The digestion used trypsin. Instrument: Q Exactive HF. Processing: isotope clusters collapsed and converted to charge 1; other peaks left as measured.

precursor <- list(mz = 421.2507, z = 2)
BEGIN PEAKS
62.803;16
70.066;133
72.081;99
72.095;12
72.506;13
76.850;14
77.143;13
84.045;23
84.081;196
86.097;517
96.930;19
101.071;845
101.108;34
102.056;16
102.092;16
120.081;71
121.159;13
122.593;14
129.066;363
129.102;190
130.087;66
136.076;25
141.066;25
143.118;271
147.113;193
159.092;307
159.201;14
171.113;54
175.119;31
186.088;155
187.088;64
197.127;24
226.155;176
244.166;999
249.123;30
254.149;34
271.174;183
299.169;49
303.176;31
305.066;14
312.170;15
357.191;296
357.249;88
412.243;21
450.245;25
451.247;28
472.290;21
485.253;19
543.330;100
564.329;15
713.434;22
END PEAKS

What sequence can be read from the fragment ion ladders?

The neutral mass calculated from the precursor m/z 421.2507 and charge 2+ is 840.487 Da.

y ions in order from the C-terminus, measured from water plus a proton (19.018):
y1 147.113: +128.095 = K
y2 244.166: +97.053 = P
y3 357.249: +113.083 = L/I
y4 543.330: +186.081 = W
y6 713.434: +170.104 = perhaps A + V, or G + L/I (order unknown)
From the last y ion to the intact peptide (MH+): 128.06 = perhaps Q, or A + G (order unknown)

b series read N-terminus first; origin at a proton (1.007):
b? 129.066: +128.059 = perhaps Q, or A + G (order unknown)
b? 186.088: +57.022 = G
b? 299.169: +113.081 = L/I
b? 485.253: +186.084 = W
Interval from the last b ion to the full peptide (MH+ less H2O): 338.23 = an open gap

Reading, N- to C-terminus: <gap 128.059>GLWLPK (unresolved stretches are given as masses). Read L as L or I.

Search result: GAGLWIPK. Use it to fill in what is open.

- GA: calculated 128.059, observed 128.059
Its calculated mass is 840.486 Da, and the precursor gives 840.487.

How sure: 99%
Annotated peaks:
y2: 244.166
a2: 101.071
immonium L/I: 86.097
b2: 129.066
immonium W: 159.092
internal GLW: 357.191
internal GL-CO: 143.118
immonium K-NH3: 84.081
y1: 147.113
y1-H2O: 129.102
a4: 271.174
y2-H2O: 226.155
b3: 186.088
immonium P: 70.066
y4: 543.330
y3: 357.249
y1-NH3: 130.087
internal GL: 171.113
b4: 299.169
immonium K: 101.108
y6: 713.434
prec-H2O++: 412.243
b5: 485.253